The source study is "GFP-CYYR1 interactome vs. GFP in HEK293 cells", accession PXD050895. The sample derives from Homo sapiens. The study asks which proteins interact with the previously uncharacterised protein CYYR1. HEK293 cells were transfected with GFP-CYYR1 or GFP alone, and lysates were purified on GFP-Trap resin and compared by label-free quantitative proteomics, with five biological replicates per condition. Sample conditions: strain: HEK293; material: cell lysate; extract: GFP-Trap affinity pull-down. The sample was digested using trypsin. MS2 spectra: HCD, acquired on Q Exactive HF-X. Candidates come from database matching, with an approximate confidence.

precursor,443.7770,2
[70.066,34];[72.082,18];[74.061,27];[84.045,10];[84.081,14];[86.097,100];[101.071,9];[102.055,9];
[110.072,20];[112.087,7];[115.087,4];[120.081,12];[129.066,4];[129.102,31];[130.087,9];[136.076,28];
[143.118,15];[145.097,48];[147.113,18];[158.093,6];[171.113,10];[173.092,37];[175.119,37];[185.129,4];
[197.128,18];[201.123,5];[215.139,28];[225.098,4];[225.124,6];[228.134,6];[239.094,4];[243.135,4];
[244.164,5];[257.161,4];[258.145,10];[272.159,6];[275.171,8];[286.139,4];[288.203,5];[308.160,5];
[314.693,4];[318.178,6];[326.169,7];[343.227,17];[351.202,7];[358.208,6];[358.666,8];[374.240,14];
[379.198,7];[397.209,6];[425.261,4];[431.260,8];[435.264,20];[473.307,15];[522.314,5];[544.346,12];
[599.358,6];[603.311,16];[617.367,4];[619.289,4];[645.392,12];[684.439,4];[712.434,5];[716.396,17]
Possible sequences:
- TLQQKLR 0.50
- TLRDLLR 0.05
Different peptides fit this precursor.
Observed mass: 885.539 Da
What each peak is (best match): a1 74.061 | Imm-Q-NH3 84.045 | Imm-K-NH3 84.081 | Imm-L/I 86.097 | Imm-Q 101.071 | Imm-R-NH3 112.087 | y1-NH3 158.093 | y1 175.119 | b2-H2O 197.128 | b2 215.139 | y2 288.203 | b3-NH3 326.169 | precursor-NH3(2+) 435.264 | a6 684.439 | b6 712.434
Probably mixed in: TALGDIGNK, charge 2, m/z 444.74; its peaks: y1 147.113 | b2 173.092 | y3 318.178 | y4 431.260 | y6 603.311 | y7 716.396